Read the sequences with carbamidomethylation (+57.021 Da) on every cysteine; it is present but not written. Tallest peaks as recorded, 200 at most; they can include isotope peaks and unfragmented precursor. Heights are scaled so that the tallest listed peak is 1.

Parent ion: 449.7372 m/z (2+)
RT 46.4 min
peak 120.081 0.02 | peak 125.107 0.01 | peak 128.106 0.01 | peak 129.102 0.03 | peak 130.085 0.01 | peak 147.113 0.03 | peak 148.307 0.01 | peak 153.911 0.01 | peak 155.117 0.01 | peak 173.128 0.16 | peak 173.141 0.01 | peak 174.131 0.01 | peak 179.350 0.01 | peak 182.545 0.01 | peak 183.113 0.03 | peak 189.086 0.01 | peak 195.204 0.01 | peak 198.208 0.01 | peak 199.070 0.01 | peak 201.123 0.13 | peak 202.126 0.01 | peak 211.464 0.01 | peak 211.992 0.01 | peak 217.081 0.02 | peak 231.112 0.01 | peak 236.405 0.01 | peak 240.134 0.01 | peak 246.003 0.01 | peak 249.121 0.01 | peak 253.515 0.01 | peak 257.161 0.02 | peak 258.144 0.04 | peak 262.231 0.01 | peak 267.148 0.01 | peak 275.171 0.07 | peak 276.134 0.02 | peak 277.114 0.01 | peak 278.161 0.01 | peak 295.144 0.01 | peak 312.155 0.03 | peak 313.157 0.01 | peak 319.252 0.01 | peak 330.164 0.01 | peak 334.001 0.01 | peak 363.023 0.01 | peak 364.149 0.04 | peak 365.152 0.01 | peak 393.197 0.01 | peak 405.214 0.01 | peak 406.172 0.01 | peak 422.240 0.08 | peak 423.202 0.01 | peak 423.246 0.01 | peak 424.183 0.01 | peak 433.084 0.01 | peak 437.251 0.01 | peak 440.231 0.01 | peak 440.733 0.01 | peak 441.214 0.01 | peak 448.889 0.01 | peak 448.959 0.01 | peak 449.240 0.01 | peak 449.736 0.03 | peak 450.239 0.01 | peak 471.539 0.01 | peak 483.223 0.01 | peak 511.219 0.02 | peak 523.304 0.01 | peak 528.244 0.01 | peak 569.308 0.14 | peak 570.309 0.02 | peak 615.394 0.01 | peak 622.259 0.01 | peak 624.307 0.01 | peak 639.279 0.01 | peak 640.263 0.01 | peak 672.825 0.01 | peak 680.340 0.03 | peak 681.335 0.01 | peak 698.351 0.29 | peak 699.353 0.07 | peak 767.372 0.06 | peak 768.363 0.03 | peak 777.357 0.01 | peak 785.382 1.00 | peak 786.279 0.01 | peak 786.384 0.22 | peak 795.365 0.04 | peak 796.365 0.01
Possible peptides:
1) ISEFFQK, probability 99%
Molecular formula: C43H63N9O12; Explained intensity: 90%; Backbone bonds with an ion: 6 of 6; Source protein: Pre-mRNA-splicing factor cwf10 (cwf10, O94316); Measured neutral mass: 897.460 Da; Order taken from the database: none
Peak identities:
120.081 → imm F
129.102 → y1-H2O
130.085 → y1-NH3
147.113 → y1
173.128 → a2
174.131 → a2 iso1
183.113 → b2-H2O
189.086 → SE-CO internal
199.070 → SE-H2O internal
201.123 → b2
202.126 → b2 iso1
217.081 → SE internal
257.161 → y2-H2O
258.144 → y2-NH3
267.148 → FF-CO internal
275.171 → y2
276.134 → FQ internal
295.144 → FF internal
312.155 → b3-H2O
313.157 → b3-H2O iso1
330.164 → b3
364.149 → SEF internal
365.152 → SEF internal iso1
393.197 → y6 2+
405.214 → y3-NH3
422.240 → y3
423.202 → FFQ internal
423.246 → y3 iso1
440.733 → parent-H2O 2+
449.736 → parent 2+
450.239 → parent 2+ iso1
511.219 → SEFF internal
569.308 → y4
570.309 → y4 iso1
624.307 → b5
680.340 → y5-H2O
698.351 → y5
699.353 → y5 iso1
767.372 → y6-H2O
768.363 → y6-NH3
785.382 → y6
786.384 → y6 iso1

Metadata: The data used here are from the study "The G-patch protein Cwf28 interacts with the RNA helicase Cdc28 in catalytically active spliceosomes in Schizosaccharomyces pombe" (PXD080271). In terms of species, the sample is from Schizosaccharomyces pombe. Tandem affinity purification of Cwf28-TAP complexes; DTT reduction, iodoacetamide alkylation, overnight trypsin digestion, C18 microtip cleanup; nanoLC C18 60-min gradient on Orbitrap Elite, DDA Top15 HCD; technical duplicates; MaxQuant iBAQ. The sample: strain: h- cwf28-TAP::KanMX4; genotype: Cwf28 C-terminally TAP-tagged; material: tandem affinity purification eluate from cells; treatment: bait: Cwf28-TAP; medium: YE + 5S, 32 °C; extract: tandem affinity purification, tryptic digest. The proteins were cleaved with trypsin. The peptide ions were fragmented by HCD; the mass spectrometer was LTQ Orbitrap Elite.